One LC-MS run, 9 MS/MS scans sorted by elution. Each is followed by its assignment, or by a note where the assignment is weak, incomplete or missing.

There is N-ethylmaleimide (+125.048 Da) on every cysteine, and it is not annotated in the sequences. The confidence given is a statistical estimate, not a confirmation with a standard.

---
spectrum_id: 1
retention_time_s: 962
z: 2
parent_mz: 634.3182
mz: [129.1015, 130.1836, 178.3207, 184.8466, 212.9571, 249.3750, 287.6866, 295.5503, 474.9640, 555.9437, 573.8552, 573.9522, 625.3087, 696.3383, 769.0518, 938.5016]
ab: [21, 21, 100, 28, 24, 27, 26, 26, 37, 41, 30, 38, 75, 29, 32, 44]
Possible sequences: not identified
Precursor neutral mass: 1266.622 Da

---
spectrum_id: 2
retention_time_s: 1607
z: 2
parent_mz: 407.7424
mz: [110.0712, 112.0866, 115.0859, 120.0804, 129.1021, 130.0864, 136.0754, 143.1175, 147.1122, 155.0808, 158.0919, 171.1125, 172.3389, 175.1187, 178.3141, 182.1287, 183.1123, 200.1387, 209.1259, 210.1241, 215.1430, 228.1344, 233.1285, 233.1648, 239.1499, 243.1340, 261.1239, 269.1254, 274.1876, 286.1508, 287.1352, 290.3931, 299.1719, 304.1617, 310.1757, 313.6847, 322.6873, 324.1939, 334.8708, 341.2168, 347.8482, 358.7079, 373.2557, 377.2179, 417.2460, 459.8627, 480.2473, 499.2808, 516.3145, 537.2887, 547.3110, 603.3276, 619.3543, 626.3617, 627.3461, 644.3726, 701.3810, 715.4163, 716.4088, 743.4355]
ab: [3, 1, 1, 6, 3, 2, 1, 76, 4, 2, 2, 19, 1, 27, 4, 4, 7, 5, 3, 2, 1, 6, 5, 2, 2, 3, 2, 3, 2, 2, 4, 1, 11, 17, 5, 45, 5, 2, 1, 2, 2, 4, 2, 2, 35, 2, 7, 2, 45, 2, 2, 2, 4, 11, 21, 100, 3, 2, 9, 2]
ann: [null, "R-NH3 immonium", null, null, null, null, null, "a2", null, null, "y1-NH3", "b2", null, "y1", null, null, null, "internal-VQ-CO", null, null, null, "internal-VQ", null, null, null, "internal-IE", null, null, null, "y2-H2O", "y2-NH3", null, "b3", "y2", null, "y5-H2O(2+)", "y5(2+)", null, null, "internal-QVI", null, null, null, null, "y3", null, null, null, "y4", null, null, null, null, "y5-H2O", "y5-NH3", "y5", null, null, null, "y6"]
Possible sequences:
1) AVQVIER: 0.90
Elemental formula: C35H63N11O11 | Calculated mass: 813.4709 Da | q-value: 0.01 | Precursor neutral mass: 813.470 Da | Order not fixed by the main ion series: none

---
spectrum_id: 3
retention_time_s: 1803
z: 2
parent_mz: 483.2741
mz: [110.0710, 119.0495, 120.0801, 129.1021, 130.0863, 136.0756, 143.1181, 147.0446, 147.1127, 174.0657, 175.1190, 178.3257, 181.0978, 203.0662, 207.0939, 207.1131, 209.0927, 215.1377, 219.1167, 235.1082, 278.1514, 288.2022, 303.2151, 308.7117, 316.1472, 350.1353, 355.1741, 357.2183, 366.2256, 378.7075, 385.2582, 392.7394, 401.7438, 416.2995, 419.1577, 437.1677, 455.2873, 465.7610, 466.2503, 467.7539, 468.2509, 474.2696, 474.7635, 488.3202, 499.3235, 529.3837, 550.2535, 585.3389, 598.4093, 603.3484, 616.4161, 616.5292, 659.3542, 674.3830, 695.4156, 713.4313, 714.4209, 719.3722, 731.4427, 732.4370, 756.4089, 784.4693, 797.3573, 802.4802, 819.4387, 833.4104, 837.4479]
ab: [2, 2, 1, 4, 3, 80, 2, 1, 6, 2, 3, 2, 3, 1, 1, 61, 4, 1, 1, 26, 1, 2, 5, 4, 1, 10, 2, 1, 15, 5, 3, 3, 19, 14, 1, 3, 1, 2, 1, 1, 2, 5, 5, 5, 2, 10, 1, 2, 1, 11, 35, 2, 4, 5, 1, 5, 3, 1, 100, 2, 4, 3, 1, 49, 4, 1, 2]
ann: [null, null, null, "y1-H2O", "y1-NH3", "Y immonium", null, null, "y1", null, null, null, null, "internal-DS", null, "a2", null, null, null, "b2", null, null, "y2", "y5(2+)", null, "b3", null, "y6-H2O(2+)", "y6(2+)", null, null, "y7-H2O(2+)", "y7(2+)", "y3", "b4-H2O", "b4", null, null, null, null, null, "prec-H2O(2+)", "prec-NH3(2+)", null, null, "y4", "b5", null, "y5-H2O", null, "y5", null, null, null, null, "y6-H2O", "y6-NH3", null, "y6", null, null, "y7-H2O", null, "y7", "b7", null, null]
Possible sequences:
1) YADSLLRK: 0.95
Elemental formula: C43H72N12O13 | Calculated mass: 964.5342 Da | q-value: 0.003 | Precursor neutral mass: 964.534 Da | Order not fixed by the main ion series: none

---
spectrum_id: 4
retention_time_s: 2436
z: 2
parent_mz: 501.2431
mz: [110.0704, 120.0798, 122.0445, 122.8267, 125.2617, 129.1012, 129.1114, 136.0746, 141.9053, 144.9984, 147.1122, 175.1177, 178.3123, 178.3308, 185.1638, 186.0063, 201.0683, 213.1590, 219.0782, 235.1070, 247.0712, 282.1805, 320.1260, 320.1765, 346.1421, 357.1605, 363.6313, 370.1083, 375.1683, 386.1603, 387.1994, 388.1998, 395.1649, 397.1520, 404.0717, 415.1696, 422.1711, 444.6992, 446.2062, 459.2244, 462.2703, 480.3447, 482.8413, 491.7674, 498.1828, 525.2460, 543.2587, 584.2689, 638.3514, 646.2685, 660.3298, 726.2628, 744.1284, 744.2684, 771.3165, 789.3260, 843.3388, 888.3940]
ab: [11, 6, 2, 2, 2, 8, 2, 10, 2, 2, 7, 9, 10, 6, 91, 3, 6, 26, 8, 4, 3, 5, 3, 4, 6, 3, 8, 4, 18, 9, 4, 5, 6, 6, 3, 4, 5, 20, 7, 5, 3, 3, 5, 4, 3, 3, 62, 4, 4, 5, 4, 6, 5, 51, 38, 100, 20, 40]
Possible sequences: unknown
Precursor neutral mass: 1000.472 Da

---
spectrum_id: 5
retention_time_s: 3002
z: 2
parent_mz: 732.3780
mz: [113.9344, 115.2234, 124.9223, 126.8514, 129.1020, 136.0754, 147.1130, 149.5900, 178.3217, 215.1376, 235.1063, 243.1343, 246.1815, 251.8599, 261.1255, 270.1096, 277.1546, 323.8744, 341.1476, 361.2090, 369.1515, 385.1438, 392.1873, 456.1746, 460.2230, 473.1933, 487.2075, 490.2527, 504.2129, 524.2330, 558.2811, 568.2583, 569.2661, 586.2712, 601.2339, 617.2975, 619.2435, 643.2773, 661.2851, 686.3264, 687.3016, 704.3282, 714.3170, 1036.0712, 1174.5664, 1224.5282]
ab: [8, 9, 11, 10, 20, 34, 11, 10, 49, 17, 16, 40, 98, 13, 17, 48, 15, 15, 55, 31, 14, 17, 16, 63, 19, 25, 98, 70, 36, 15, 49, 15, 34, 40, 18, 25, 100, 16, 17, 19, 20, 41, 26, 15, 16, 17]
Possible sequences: no confident match
Precursor neutral mass: 1462.741 Da

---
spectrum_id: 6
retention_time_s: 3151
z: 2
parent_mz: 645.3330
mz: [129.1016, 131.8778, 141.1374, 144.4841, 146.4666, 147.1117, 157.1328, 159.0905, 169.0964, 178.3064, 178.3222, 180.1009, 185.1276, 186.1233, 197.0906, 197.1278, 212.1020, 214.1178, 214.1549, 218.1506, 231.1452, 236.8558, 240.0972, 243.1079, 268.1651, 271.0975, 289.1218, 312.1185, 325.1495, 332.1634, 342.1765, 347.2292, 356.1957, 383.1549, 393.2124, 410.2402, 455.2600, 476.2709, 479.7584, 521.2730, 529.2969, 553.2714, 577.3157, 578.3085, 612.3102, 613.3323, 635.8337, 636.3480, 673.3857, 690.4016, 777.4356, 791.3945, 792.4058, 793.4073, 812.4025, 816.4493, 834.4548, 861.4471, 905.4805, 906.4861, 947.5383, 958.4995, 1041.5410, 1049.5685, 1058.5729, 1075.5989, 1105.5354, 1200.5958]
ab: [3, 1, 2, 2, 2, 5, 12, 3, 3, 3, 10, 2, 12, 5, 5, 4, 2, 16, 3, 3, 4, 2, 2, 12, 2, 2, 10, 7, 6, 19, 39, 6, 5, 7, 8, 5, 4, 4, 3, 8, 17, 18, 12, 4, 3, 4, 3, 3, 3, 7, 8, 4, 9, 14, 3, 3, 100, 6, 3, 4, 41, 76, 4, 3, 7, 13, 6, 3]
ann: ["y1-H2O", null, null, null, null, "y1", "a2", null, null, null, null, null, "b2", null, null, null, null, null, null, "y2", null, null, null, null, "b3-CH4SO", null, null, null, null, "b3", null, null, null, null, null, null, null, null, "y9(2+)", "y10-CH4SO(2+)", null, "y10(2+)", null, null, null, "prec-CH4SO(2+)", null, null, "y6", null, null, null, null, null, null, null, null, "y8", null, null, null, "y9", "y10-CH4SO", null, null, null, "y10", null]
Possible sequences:
1) AIM[+15.9949]PGMNLVEAK: 0.75
Precursor neutral mass: 1288.651 Da
Looks chimeric with: VNQIGSITESIK (2+, m/z 644.86): b2 214.1178, b3 342.1765, y3 347.2292, b4 455.2600, y4 476.2709, y5 577.3157, y6 690.4016, y7 777.4356, y8 834.4548, y9 947.5383, y10 1075.5989

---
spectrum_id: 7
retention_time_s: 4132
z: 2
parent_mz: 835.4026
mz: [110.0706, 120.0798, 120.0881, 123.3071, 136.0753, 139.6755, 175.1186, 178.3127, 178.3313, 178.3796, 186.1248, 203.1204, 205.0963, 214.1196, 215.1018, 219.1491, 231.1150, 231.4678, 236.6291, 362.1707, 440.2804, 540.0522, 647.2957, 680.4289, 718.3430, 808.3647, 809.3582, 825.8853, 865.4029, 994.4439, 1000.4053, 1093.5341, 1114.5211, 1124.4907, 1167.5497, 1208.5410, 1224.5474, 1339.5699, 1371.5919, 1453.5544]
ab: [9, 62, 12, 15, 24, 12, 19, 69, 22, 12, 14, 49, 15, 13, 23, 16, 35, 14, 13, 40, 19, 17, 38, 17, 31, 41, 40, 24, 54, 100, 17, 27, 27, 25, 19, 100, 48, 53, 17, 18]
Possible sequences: unidentified
Precursor neutral mass: 1668.791 Da

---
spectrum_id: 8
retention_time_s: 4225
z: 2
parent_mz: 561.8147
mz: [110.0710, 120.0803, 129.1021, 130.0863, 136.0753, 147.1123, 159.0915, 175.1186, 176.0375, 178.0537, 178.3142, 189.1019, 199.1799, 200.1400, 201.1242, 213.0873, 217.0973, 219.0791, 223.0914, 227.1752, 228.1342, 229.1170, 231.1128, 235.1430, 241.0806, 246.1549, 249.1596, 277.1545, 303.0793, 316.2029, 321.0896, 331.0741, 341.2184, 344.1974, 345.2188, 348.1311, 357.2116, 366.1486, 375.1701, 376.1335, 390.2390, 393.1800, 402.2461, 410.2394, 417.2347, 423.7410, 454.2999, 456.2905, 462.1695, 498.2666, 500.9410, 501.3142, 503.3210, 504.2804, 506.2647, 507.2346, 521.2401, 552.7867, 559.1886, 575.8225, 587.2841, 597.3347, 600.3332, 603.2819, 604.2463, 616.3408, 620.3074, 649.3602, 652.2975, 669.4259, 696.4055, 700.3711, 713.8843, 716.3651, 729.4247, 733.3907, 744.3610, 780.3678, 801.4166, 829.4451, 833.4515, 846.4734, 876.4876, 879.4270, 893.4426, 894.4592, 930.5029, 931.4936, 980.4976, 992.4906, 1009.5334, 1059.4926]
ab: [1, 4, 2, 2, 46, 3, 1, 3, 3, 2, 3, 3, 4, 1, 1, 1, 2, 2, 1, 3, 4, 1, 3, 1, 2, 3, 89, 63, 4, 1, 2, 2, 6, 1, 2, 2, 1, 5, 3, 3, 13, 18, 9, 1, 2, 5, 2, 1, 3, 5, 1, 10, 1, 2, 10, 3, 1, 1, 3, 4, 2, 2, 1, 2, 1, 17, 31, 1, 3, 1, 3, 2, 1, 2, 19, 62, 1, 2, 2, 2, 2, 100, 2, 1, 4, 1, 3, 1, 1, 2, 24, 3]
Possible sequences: no peptide assigned
Precursor neutral mass: 1121.615 Da

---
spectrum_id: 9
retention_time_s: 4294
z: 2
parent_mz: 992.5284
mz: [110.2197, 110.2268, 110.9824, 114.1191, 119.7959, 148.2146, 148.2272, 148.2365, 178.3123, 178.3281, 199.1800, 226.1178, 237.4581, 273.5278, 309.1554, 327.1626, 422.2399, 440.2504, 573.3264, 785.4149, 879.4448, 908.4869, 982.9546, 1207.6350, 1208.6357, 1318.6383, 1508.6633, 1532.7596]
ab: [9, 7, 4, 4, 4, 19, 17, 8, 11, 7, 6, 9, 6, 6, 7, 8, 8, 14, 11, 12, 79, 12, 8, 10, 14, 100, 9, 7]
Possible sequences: none found
Precursor neutral mass: 1983.042 Da

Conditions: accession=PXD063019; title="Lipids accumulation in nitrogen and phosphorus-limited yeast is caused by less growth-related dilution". The study covers Yarrowia lipolytica and Rhodotorula toruloides. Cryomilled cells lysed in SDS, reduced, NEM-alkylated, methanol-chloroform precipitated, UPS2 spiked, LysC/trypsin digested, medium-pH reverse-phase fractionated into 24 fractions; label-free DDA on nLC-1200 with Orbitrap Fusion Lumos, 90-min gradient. Conditions of this sample: strain: IFO0880; material: cells; method: label-free data-dependent acquisition, Orbitrap Fusion Lumos. The proteins underwent trypsin digestion. Fragment ions were generated by HCD.